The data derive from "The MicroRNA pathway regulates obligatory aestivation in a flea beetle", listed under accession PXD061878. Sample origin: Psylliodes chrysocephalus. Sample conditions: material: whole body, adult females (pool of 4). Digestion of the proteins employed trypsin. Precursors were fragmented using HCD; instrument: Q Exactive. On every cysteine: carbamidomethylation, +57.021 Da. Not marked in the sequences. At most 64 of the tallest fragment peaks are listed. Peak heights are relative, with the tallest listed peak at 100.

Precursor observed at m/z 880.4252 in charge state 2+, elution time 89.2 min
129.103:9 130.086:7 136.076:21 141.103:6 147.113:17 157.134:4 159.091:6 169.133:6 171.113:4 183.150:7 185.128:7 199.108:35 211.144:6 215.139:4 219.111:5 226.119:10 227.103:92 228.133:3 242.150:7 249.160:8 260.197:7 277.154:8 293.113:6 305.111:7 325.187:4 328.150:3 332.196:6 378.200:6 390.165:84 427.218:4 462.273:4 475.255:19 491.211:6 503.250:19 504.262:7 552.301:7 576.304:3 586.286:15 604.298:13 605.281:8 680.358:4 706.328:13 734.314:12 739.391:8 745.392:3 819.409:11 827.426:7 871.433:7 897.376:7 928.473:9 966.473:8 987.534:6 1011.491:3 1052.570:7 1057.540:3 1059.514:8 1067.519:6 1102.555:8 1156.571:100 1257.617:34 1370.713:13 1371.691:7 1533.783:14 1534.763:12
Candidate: PEYLTPMTFQEYLK, probability 0.90
Formula: C83H122N16O24S
Monoisotopic mass: 1758.8539 Da
Precursor mass error: -10.2 ppm
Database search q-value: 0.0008
Taxon: Psylliodes chrysocephalus
Cleavage: one end was not made by the enzyme
Order not fixed by the main ion series: P1-E2, E11-Y12
Marked peaks:
1156.571 y9
227.103 b2
390.165 b3
199.108 a2
1257.617 y10
136.076 imm Y
503.250 b4
475.255 a4
147.113 y1
586.286 b5-H2O
1533.783 y12
1370.713 y11
604.298 b5
734.314 int. PMTFQE
129.103 y1-H2O
928.473 y7
249.160 int. YL-CO
277.154 int. YL
1059.514 y8
552.301 y4
827.426 y6
130.086 y1-NH3
260.197 y2
871.433 precursor-H2O++
293.113 int. EY
378.200 int. YLT
680.358 y5
215.139 int. LT
576.304 a5